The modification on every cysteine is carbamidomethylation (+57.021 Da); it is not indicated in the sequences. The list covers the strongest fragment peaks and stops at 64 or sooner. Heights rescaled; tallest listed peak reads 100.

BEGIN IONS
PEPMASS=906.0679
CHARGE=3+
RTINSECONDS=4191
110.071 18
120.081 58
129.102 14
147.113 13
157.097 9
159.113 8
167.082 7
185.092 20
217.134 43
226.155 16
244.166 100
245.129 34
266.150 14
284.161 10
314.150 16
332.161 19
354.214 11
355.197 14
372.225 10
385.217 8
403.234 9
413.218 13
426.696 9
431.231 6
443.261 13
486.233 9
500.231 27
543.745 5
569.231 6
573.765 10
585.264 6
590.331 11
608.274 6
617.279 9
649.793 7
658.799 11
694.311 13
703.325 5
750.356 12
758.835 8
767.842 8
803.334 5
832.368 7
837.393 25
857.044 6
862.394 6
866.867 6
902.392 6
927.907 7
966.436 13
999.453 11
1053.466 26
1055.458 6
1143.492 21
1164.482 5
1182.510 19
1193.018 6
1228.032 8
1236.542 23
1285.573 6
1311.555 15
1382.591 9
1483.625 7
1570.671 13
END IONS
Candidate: FPSVTSNEHFSTAEESESCFAQPK
Chance of being right: 0.98
Calculated mass: 2715.1759 Da
Bonds covered: 20 of 23
Protein: Glutamate-rich protein 5 (ERICH5, Q6P6B1)
Protein positions: 17-40
Species: Homo sapiens
Measured neutral mass: 2715.182 Da
Peaks accounted for:
244.17,y2
120.08,imm. F
217.13,a2
245.13,b2
500.23,b9 2+
1053.47,y9
837.39,y7
1236.54,y22 2+
1143.49,y20 2+
185.09,internal-PS
1182.51,y10
332.16,b3
110.07,imm. H
314.15,b3-H2O
226.16,y2-H2O
1311.56,y11
129.10,y1-H2O
266.15,internal-PSV-H2O
355.20,y3-NH3
413.22,b4-H2O
966.44,y8
1570.67,y14
694.31,b13-H2O 2+
147.11,y1
443.26,y4
750.36,y6
354.21,y3-H2O
999.45,b9
658.80,b12-H2O 2+
590.33,y5
573.77,b10 2+
284.16,internal-PSV
372.23,y3
1382.59,y12
617.28,b11 2+
403.23,a4
157.10,internal-PS-CO
767.84,b14 2+
758.84,b14-H2O 2+
167.08,internal-PS-H2O
1483.63,y13
927.91,y16 2+
832.37,b15 2+
431.23,b4
1193.02,y21 2+
862.39,b8
608.27,b11-H2O 2+
857.04,y23 3+
703.33,b13 2+

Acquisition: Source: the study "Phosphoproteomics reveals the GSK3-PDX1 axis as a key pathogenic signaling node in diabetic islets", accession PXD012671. Organisms in this study: Homo sapiens and Mus musculus. The sample: material: pancreatic islets. Enzymatic digestion was performed using trypsin. Instrument used: Q Exactive. Fragmentation used: HCD.